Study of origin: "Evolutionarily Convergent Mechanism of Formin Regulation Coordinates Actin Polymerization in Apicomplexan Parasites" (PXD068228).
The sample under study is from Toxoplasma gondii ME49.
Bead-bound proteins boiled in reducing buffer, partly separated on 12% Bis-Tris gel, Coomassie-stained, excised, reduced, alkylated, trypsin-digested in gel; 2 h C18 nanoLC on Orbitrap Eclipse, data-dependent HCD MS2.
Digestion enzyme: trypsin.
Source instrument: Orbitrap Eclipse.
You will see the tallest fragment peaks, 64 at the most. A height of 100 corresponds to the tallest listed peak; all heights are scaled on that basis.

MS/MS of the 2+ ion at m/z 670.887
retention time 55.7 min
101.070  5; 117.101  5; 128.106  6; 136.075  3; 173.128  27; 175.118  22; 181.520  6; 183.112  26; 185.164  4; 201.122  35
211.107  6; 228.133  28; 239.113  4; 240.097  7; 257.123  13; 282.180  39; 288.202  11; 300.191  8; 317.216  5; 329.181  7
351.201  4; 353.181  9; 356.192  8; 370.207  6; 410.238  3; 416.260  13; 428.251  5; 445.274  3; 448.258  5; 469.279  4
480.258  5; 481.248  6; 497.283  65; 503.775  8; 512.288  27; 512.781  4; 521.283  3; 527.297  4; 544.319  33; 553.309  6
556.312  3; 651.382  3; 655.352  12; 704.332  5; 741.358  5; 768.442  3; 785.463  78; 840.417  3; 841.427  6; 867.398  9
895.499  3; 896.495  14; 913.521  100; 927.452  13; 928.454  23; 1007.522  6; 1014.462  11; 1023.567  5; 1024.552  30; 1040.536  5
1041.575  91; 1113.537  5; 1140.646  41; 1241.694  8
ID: VTVQQLQQQIR
ID confidence: very high, 99%
Mods: none; Elemental formula: C57H101N19O18; Matched intensity: 68%; Cleavages seen: 9 of 10; From protein: FUSE-binding protein 2 / KH-type splicing regulatory protein (FUBP2, A0A125YI48); Protein positions: 169-179; Organism: Toxoplasma gondii; Precursor neutral mass: 1339.759 Da; Order taken from the database: L6-Q7
Annotated peaks: 913.521 y7 | 1041.575 y8 | 785.463 y6 | 1140.646 y9 | 282.180 b3-H2O | 201.122 b2 | 544.319 y4 | 1024.552 y8-NH3 | 173.128 a2 | 183.112 b2-H2O | 175.118 y1 | 896.495 y7-NH3 | 416.260 y3 | 257.123 int(QQ) | 655.352 y5-NH3 | 288.202 y2 | 356.192 int(VQQ) | 1241.694 y10 | 300.191 b3 | 329.181 int(TVQ) | 370.207 int(QQL) | 101.070 immonium Q | 428.251 b4 | 512.781 y8-NH3++ | 469.279 int(VQQL) | 527.297 y4-NH3 | 768.442 y6-NH3 | 651.382 b6-H2O | 556.312 b5 | 410.238 b4-H2O
Likely co-fragmented peptide: INVFYNEATGGR/2 at m/z 670.83, with 228.133 b2 | 704.332 y7 | 867.398 y8 | 1014.462 y9 | 1113.537 y10